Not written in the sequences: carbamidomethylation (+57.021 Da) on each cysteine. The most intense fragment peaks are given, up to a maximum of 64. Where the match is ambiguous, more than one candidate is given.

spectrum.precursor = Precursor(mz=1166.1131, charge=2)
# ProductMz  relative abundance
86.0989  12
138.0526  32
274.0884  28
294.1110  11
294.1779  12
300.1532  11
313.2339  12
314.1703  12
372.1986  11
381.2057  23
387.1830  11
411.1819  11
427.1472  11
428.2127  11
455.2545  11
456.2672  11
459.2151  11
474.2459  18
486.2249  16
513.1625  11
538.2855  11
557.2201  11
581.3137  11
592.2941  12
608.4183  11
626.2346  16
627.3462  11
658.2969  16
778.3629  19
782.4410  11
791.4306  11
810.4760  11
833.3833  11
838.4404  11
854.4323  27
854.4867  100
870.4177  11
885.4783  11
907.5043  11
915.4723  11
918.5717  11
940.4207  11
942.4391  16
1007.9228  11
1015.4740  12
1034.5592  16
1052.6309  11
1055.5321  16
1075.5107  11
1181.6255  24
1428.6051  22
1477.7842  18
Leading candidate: RLAPITSDPTEATAVGAVEASFK [0.60]
Identified fragments: 294.1779 = y2; 381.2057 = y3; 907.5043 = y9; 1477.7842 = y15; 854.4867 = b8; 1181.6255 = b11; 1034.5592 = b10-H2O; 313.2339 = a3; 86.0989 = imm. L/I

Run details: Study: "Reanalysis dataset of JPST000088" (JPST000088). The sample was sourced from Homo sapiens. Protease: trypsin. Source instrument: TripleTOF 5600.